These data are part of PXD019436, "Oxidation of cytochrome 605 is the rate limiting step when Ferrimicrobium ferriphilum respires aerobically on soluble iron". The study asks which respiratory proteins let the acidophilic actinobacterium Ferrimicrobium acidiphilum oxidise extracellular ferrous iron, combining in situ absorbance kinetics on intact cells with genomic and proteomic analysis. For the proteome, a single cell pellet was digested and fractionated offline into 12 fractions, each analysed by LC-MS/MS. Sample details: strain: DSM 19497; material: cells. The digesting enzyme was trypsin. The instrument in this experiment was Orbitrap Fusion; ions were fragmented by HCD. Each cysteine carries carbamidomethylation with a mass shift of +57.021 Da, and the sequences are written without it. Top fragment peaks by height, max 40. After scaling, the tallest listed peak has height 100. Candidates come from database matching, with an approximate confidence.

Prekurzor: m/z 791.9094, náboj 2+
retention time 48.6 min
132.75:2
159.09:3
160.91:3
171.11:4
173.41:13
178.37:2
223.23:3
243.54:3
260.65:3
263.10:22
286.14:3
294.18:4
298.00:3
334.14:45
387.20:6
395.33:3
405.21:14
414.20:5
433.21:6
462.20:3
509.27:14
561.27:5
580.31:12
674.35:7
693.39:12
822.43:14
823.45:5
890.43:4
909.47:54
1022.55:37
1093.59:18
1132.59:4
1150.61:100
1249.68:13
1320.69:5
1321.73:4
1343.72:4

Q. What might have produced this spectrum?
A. FDAVGALSEIASQFK
P(correct): 99%
Competing matches: none close

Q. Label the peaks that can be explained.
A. {"294.18": "y2", "509.27": "y4", "580.31": "y5", "693.39": "y6", "822.43": "y7", "909.47": "y8", "1022.55": "y9", "1093.59": "y10", "1150.61": "y11", "1249.68": "y12", "263.10": "b2", "334.14": "b3", "433.21": "b4", "561.27": "b6", "674.35": "b7", "890.43": "b9", "405.21": "y3-NH3", "1132.59": "y11-H2O", "171.11": "int AV"}

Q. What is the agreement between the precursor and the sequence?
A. A theoretical m/z of 791.9092 puts the error at +0.2 ppm.

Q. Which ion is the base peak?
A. The peak at m/z 1150.61 is y11: the last 11 residues (GALSEIASQFK), charge 1+.